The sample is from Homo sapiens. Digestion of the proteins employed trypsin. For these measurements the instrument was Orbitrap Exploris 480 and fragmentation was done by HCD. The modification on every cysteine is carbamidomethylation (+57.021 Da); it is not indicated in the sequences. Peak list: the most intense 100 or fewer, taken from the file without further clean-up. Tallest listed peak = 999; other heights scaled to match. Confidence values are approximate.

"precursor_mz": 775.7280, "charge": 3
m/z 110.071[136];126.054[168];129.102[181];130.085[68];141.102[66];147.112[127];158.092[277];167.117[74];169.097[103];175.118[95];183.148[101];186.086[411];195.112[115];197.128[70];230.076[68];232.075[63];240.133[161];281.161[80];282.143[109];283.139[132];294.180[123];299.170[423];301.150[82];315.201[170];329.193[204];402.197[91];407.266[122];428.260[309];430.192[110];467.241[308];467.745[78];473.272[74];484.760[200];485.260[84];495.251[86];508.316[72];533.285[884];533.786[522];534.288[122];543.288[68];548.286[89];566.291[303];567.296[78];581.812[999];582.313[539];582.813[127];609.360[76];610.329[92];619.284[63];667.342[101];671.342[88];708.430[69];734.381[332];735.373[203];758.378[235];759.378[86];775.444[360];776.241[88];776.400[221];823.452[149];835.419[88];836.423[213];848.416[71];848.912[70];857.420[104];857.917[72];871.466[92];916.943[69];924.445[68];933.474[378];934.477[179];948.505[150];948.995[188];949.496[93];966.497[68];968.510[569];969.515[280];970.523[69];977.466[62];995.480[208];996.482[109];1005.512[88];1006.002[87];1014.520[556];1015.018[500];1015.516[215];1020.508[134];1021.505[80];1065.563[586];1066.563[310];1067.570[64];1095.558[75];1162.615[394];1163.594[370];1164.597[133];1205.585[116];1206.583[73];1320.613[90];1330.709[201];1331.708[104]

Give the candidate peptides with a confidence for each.
1) GDGVTPPAGTAAPAPPPLSQDVPGR [almost certain, 99%]

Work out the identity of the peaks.
581.812 (y11++), 533.285 (y10++), 1065.563 (y10), 968.510 (y9), 582.313 (y11++ iso1), 533.786 (y10++ iso1), 1162.615 (y11), 1066.563 (y10 iso1), 428.260 (y4), 969.515 (y9 iso1), 158.092 (y1-NH3), 758.378 (y7), 995.480 (b12), 329.193 (y3), 1330.709 (y13), 484.760 (y9++), 240.133 (AAP internal), 948.505 (y20++), 582.813 (y11++ iso2), 534.288 (y10++ iso2), 195.112 (PP internal), 430.192 (b5), 996.482 (b12 iso1), 1331.708 (y13 iso1), 169.097 (PA internal), 175.118 (y1), 871.466 (y8), 402.197 (a5), 671.342 (y6), 495.251 (PPAGTA internal), 759.378 (y7 iso1), 485.260 (y9++ iso1), 301.150 (AGTA internal), 167.117 (PP-CO internal), 197.128 (VP internal), 970.523 (y9 iso2), 230.076 (b3), 924.445 (b11), 543.288 (y5), 141.102 (PA-CO internal), 1067.570 (y10 iso2), 977.466 (b12-H2O)

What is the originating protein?
Histone-lysine N-methyltransferase EHMT2 (EHMT2, Q96KQ7), residues 551 to 575.

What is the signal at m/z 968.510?
The peak at m/z 968.510 is the ion y9, which here means the last 9 residues (PLSQDVPGR), charge 1+.

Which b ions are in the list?
b3, b5, b11 and b12.

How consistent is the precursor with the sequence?
theoretical_mz=775.7326; error=-6.0 ppm.